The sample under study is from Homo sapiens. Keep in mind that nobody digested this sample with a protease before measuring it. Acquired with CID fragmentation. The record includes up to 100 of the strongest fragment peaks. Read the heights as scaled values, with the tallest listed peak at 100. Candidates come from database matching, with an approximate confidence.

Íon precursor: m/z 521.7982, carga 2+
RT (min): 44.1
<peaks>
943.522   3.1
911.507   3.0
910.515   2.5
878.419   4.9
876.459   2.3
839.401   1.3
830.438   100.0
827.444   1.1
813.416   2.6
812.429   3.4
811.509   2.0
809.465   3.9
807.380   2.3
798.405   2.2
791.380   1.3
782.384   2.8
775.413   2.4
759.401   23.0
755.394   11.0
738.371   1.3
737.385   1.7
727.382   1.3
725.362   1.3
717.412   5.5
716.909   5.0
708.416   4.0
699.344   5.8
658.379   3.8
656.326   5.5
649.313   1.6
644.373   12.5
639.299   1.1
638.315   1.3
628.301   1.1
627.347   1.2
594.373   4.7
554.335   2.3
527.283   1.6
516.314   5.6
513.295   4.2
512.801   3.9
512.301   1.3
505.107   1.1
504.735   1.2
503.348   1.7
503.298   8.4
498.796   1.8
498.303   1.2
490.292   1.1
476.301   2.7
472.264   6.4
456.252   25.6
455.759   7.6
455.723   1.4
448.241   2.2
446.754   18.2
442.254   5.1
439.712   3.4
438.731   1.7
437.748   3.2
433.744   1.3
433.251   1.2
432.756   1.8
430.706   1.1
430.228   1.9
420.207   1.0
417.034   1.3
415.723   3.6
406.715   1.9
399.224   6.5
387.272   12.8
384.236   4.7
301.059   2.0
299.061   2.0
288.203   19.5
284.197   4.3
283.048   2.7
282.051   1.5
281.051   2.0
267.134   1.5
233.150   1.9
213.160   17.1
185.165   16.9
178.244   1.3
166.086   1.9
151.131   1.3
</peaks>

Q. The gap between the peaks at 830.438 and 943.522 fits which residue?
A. A gap of 113.084 fits leucine or isoleucine (L/I), residue mass 113.084.

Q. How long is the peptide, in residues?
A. Length: 9 residues.

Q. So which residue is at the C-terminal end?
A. It is leucine or isoleucine (L/I).

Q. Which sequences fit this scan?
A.
- VLADQEVRL, probability 99%

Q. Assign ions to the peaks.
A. 185.165 = a2 | 213.160 = b2 | 284.197 = b3 | 288.203 = y2 | 387.272 = y3 | 399.224 = b4 | 406.715 = y7-H2O^2 | 415.723 = y7^2 | 456.252 = b8^2 | 472.264 = y8^2 | 498.303 = y4-H2O | 516.314 = y4 | 527.283 = b5 | 627.347 = y5-NH3 | 638.315 = b6-H2O | 639.299 = b6-NH3 | 644.373 = y5 | 656.326 = b6 | 737.385 = b7-H2O | 738.371 = b7-NH3 | 755.394 = b7 | 759.401 = y6 | 812.429 = y7-H2O | 813.416 = y7-NH3 | 830.438 = y7 | 943.522 = y8